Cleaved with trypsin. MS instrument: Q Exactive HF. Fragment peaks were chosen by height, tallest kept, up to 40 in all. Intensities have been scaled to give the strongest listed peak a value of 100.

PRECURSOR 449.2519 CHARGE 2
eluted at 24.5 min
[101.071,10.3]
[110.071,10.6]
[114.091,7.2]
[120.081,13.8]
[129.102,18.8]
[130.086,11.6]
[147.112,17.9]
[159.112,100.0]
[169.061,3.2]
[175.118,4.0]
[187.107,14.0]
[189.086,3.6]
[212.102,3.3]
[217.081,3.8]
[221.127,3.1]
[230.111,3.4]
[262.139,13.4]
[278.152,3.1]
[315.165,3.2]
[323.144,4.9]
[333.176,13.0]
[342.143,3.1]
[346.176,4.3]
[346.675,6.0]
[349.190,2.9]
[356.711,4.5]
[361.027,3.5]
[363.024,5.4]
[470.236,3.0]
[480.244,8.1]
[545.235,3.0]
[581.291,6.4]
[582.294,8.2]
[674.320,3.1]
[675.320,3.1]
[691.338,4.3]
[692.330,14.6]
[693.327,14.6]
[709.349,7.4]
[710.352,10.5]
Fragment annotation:
147.112: y1+
278.152: y2+
349.190: y3+
356.711: y6++
323.144: b3+
129.102: y1-H2O+
130.086: y1-NH3+
169.061: b2-NH3+
101.071: immonium Q
110.071: immonium H
Candidate sequences:
* GQHLIAMK	99%
Precursor mass error: -1.1 ppm
Observed mass: 896.489 Da
Residues whose order the peaks leave open: G1-Q2